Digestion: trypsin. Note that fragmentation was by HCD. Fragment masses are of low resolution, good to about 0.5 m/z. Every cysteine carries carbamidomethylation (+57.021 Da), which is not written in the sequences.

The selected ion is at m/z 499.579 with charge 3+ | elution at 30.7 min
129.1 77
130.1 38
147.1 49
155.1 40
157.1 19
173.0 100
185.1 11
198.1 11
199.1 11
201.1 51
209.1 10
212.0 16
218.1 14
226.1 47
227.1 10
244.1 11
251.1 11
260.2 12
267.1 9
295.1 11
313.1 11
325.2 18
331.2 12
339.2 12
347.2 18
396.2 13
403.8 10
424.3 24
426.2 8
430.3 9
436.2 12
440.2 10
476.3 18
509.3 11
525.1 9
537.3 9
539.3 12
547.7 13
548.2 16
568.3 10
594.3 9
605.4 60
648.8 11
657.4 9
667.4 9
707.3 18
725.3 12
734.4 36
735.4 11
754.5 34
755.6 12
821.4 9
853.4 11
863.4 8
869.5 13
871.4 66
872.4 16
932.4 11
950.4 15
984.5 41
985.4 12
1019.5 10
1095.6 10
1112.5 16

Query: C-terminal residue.
K, that is, lysine.

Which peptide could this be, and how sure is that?
AESPQLHEEESLK (confidence 99%)

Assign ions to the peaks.
m/z 147.1: y1
m/z 260.2: y2
m/z 347.2: y3
m/z 476.3: y4
m/z 734.4: y6
m/z 871.4: y7
m/z 436.2: y7²⁺
m/z 984.5: y8
m/z 1112.5: y9
m/z 648.8: y11²⁺
m/z 201.1: b2
m/z 129.1: y1-H2O
m/z 1095.6: y9-NH3
m/z 173.0: a2
m/z 605.4: y5 or y10²⁺
m/z 735.4: y6 isotope
m/z 872.4: y7 isotope
m/z 985.4: y8 isotope

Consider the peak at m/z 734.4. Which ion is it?
It is y6 at m/z 734.4: the last 6 residues (EEESLK), charge 1+.

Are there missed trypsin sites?
No missed sites.

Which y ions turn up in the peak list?
y1, y2, y3, y4, y6, y7, y8, y9 and y11.